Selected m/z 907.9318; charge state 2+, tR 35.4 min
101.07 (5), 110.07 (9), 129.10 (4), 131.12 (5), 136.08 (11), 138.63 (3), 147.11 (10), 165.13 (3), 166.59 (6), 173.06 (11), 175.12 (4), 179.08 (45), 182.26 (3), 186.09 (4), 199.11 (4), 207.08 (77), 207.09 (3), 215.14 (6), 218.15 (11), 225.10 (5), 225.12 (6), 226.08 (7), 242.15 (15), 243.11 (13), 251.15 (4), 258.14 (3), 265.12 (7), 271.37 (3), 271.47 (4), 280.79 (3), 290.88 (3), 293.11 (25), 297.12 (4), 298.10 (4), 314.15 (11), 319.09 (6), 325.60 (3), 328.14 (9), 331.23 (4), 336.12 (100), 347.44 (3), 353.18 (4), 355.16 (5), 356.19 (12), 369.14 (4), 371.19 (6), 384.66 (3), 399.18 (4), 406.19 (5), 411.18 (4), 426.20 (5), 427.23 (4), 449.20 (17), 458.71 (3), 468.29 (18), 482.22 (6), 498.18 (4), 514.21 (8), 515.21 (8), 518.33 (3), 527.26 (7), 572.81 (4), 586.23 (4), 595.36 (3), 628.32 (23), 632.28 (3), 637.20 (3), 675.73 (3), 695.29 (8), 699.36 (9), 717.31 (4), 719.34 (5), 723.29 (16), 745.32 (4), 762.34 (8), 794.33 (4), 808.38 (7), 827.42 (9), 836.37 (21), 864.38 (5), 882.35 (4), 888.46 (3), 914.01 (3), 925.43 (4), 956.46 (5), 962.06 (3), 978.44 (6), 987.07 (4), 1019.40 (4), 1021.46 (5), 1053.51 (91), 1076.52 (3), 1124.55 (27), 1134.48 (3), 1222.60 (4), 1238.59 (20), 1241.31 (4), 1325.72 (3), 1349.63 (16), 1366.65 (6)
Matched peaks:
- imm. Q, 101.07
- imm. H, 110.07
- y1-H2O, 129.10
- imm. Y, 136.08
- y1, 147.11
- a1, 179.08
- int(NA), 186.09
- b1, 207.08
- y2, 218.15
- int(IQ), 242.15
- int(QN), 243.11
- int(HL), 251.15
- int(C(cam)H), 298.10
- int(QNA), 314.15
- y3, 331.23
- b2, 336.12
- int(EIQ-H2O), 353.18
- int(PEQ), 355.16
- int(IQN), 356.19
- int(AC(cam)H), 369.14
- int(EIQ), 371.19
- int(C(cam)HL), 411.18
- int(APEQ), 426.20
- b3, 449.20
- y4, 468.29
- int(AC(cam)HL), 482.22
- y9 2+, 527.26
- int(PEQAC(cam)), 586.23
- y5, 628.32
- y6, 699.36
- int(PEQAC(cam)H), 723.29
- b6-NH3, 745.32
- b6, 762.34
- y7, 827.42
- y8, 956.46
- y9, 1053.51
- y10, 1124.55
- y11, 1238.59
- y12-NH3, 1349.63
- y12, 1366.65
Best candidate: (carb)-YEIQNAPEQAC(cam)HLAK
Assignment confidence: almost certain
Next best: nothing close
Modified residues: carbamylation on the N-terminus and carbamidomethylation on C11; Chemical formula: C77H119N23O26S; Calculated monoisotopic mass: 1813.8417 Da; Precursor mass error: +4.0 ppm; Explained intensity: 68%; Source protein: 14-3-3 protein gamma (YWHAG, P61981); Protein positions: 184-198; Protein's organism: Homo sapiens; Residues whose order the peaks leave open: none

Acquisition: Organism(s): Homo sapiens. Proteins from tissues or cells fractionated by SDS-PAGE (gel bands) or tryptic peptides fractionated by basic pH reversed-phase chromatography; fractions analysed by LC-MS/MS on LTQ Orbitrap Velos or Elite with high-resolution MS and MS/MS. Fragmented using HCD.